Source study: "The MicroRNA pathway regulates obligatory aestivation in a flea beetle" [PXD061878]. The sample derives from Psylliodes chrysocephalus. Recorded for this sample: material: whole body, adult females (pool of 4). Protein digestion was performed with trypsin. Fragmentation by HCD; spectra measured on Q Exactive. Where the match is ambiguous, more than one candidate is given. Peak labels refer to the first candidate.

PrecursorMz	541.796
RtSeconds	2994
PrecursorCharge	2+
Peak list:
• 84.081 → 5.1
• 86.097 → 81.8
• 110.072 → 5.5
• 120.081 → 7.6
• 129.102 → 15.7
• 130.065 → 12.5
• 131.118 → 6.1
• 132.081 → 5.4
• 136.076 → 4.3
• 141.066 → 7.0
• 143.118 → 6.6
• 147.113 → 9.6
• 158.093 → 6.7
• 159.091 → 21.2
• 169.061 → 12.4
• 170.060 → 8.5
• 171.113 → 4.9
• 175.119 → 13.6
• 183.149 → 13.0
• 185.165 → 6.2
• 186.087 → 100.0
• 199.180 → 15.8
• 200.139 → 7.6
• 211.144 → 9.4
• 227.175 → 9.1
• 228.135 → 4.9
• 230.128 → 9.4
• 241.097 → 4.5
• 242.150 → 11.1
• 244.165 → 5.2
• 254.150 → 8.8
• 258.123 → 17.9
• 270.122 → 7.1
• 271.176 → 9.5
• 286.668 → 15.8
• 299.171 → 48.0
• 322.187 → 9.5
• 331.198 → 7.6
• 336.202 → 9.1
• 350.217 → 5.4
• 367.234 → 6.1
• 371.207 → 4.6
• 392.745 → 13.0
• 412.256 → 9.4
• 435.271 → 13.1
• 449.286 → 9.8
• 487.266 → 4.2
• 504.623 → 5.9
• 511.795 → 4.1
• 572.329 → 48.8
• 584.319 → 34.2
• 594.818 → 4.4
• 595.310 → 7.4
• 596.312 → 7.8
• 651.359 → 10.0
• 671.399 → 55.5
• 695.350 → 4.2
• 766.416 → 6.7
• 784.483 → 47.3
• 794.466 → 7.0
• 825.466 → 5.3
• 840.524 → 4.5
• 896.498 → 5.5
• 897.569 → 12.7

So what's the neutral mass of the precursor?
1081.577 Da, from (m/z − 1.00728) × 2.

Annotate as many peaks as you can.
147.113 [y1 +K], 487.266 [y4 +PGW], 584.319 [y5 +P], 825.466 [y7 +LQ], 896.498 [y8 +A], 258.123 [b2 +WA], 371.207 [b3 +L], 596.312 [b5 +QP], 129.102 [y1-H2O], 695.350 [y6-NH3], 230.128 [a2], 84.081 [imm. K-NH3], 86.097 [imm. L/I], 159.091 [imm. W]

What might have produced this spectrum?
WALQPPGWK (99%)